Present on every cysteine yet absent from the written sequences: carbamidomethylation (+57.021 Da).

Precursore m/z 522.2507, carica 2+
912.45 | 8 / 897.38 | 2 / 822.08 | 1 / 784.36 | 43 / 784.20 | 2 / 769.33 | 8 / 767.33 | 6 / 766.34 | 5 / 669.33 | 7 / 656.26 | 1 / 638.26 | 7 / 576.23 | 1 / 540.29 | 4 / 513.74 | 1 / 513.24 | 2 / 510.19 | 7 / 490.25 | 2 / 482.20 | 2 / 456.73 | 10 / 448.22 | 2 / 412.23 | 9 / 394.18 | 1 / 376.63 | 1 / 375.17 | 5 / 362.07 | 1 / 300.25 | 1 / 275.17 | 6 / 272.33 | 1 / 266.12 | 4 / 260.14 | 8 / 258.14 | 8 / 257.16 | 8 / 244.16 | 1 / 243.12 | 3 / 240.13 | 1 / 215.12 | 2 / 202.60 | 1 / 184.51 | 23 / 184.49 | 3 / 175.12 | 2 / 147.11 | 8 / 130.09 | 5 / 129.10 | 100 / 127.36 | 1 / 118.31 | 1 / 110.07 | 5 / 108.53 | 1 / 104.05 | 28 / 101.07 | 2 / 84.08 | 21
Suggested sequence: MKDEQHQK
Est. probability: 99%
Formula: C42H70N14O15S
Monoisotopic mass: 1042.4866 Da
Protein's organism: Homo sapiens
Precursor neutral mass: 1042.487 Da
Residues whose order the peaks leave open: none
Fragment assignments: 84.08 imm. K-17, 101.07 imm. Q, 104.05 imm. M, 110.07 imm. H, 129.10 y1-18, 130.09 y1-17, 147.11 y1, 243.12 b2-17, 257.16 y2-18, 258.14 y2-17, 260.14 b2, 266.12 internal QH, 275.17 y2, 375.17 b3, 412.23 y3, 448.22 y7-17^2+, 456.73 y7^2+, 510.19 internal DEQH, 513.24 prec-18^2+, 513.74 prec-17^2+, 540.29 y4, 669.33 y5, 766.34 y6-18, 767.33 y6-17, 769.33 b6, 784.36 y6, 897.38 b7, 912.45 y7

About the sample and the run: The sample was sourced from Homo sapiens. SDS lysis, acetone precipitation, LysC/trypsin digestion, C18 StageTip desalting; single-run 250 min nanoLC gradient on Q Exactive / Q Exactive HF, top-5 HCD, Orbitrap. Recorded for this sample: material: high-grade serous ovarian tumour tissue; clinical group: high-grade serous ovarian cancer. Digestion: trypsin. Fragmented by HCD.